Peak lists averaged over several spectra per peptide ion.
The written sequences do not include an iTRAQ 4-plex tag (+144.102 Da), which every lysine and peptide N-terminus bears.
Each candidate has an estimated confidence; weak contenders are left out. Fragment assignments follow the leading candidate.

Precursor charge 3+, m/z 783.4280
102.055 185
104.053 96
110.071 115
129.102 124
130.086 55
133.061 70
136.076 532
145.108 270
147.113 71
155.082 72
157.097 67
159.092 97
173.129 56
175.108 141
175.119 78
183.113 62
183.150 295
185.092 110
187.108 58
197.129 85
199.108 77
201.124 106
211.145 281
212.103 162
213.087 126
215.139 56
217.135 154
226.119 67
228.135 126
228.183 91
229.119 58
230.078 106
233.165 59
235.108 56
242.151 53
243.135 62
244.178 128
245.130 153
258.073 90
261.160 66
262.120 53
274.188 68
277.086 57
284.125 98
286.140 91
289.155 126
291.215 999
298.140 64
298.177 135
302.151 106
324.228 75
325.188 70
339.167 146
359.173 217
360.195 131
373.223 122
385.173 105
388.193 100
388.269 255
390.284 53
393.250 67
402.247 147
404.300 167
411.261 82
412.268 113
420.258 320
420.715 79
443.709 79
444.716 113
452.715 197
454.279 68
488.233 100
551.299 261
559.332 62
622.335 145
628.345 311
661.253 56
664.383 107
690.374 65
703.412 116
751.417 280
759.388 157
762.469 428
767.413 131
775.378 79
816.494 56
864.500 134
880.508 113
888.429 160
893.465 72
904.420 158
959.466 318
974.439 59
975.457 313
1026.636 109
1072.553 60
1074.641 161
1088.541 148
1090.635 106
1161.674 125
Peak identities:
y1: 291.215
y2: 420.258
b8: 975.457
b5: 628.345
y5: 751.417
whole tag: 145.108
y3: 551.299
Imm-E: 102.055
y8: 1074.641
b7: 904.420
b9: 1088.541
y2-H2O: 402.247
int SPL: 298.177
y6: 864.500
b1: 244.178
y9: 1161.674
b3: 412.268
y4: 664.383
int PATD: 385.173
Imm-M: 104.053
int SPLL: 411.261
b6: 775.378
int PLL: 324.228
y1-NH3: 274.188
int PATDM[Oxidation]E: 661.253
Candidates:
* VPATDM[Oxidation]EALVSPLLSLMEK	99%
Mods: oxidation on M6
Chemical formula: C98[13C]6H178N22[15N]2O32S2
Monoisotopic mass: 2347.2622 Da

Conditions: Sample origin: Plasmodium falciparum. Precursors were fragmented using HCD.